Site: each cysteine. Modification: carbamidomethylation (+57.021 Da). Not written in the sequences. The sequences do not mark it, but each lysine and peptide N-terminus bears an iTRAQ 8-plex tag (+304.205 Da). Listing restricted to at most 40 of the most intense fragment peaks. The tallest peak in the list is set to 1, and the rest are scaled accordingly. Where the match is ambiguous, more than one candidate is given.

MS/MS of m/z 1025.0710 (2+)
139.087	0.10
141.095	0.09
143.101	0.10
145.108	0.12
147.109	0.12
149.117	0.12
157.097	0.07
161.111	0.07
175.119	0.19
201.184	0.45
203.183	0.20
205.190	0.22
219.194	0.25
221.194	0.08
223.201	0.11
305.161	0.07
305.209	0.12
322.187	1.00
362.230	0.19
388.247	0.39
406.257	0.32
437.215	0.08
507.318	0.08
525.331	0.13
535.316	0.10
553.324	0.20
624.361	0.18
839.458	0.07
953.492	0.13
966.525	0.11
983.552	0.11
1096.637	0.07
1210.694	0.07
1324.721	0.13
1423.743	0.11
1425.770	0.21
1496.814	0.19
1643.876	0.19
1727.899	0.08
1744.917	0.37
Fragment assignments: y1 = 175.119, y2 = 322.187, y3 = 437.215, y5 = 983.552, y6 = 1096.637, y7 = 1210.694, y8 = 1324.721, y9 = 1425.770, y10 = 1496.814, y11 = 1643.876, b1 = 406.257, b2 = 553.324, b3 = 624.361, b5 = 839.458, b6 = 953.492, y2-17 = 305.161, y5-17 = 966.525, b2-18 = 535.316, a2 = 525.331, tag ion = 305.209
Interpretation: TFATNNINKDFR, probability 99%
Theoretical neutral mass: 2048.1264 Da
Backbone bonds with an ion: 10 of 11
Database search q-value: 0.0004
Organism: Phaeodactylum tricornutum
Measured neutral mass: 2048.127 Da
Residues whose order the peaks leave open: N8-K9

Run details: The sample derives from Phaeodactylum tricornutum. Sample details: material: cells. Protein cleavage by trypsin. Spectra were acquired on LTQ Orbitrap Velos.